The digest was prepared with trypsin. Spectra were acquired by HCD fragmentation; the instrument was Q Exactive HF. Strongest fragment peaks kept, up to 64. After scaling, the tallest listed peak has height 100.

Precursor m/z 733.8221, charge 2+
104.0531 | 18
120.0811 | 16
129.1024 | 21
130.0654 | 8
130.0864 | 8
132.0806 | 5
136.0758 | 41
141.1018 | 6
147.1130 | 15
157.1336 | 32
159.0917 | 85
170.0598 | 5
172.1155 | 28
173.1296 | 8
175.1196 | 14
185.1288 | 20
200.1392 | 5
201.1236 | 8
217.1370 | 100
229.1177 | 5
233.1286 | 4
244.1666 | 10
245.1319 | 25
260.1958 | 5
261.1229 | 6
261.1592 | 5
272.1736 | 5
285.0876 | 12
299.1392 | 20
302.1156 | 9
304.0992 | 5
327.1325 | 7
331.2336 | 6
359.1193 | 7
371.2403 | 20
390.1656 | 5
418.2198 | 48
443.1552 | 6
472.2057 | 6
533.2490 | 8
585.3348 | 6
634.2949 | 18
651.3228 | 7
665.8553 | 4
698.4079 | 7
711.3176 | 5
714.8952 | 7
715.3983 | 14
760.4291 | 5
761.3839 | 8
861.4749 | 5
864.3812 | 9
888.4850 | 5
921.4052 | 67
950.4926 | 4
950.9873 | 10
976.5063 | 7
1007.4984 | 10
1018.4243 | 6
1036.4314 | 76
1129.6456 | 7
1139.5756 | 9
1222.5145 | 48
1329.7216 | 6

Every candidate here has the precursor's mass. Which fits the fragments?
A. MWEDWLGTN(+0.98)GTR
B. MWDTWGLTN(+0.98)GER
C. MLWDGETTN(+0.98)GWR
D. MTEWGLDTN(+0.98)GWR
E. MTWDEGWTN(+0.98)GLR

The answer is MLWDGETTN(+0.98)GWR, option C. Number of matched b and y ions: 1 for A, 1 for B, 9 for C, 4 for D and 1 for E.

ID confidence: 99%
Assigned peaks:
175.1196 → y_1
418.2198 → y_3
533.2490 → y_4
634.2949 → y_5
864.3812 → y_7
921.4052 → y_8
1036.4314 → y_9
1222.5145 → y_10
245.1319 → b_2
1018.4243 → y_9-H2O
217.1370 → a_2
302.1156 → internal-WD
104.0531 → Imm-M
159.0917 → Imm-W